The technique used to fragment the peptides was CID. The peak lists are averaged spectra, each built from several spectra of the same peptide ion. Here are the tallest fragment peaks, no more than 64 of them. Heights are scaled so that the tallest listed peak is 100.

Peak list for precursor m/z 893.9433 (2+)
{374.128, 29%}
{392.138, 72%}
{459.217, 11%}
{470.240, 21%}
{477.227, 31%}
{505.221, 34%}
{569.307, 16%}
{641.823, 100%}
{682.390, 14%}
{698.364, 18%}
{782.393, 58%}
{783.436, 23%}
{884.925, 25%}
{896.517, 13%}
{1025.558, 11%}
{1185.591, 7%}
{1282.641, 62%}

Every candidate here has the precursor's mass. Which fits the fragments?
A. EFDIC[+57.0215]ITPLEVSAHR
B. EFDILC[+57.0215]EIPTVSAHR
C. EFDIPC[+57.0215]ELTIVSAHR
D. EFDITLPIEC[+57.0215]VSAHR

Candidate C. Number of matched b and y ions: 7 for A, 7 for B, 12 for C and 7 for D.

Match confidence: very high
Assignments:
y11^2	641.823
b3	392.138
y11	1282.641
b4	505.221
a4	477.227
b3-H2O	374.128
prec-H2O^2	884.925
y7	783.436
y4	470.240
y12^2	698.364
y5	569.307
y6	682.390
y8	896.517
y9	1025.558
y10	1185.591